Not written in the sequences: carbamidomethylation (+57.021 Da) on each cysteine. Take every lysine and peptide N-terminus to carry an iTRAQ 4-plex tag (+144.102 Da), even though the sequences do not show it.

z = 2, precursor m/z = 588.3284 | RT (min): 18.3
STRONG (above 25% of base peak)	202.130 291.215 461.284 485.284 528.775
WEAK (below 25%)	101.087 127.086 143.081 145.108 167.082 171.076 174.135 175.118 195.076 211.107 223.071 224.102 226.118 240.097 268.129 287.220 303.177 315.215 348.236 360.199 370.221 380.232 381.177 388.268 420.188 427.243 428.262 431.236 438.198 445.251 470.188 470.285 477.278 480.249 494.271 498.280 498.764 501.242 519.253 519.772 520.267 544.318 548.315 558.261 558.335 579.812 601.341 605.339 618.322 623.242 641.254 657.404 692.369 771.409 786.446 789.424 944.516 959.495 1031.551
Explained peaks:
  145.108 tag ion
  175.118 y1
  427.243 y4-H2O
  445.251 y4
  501.242 b4-H2O
  519.253 b4
  558.335 y5
  579.812 precursor-NH3^2
  618.322 b5
  657.404 y6
  786.446 y7
  944.516 y9
Assignment: SSAEVIAQAR (probable, 90%)
PTMs: only the fixed ones | Theoretical neutral mass: 1174.6428 Da | Mass error: -0.5 ppm | Bond coverage: 6 of 9 | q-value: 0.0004 | Source protein: Dihydropyrimidinase-related protein 2 (DPYSL2, Q16555) | Taxon: Homo sapiens | Measured neutral mass: 1174.642 Da

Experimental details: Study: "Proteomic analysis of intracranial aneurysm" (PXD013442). Species sampled: Homo sapiens. Experimental condition: material: brain vessel tissue; groups in itraq mix: control and three intracranial aneurysm subgroups (pooled). Protease: trypsin. Measured on LTQ Orbitrap (HCD).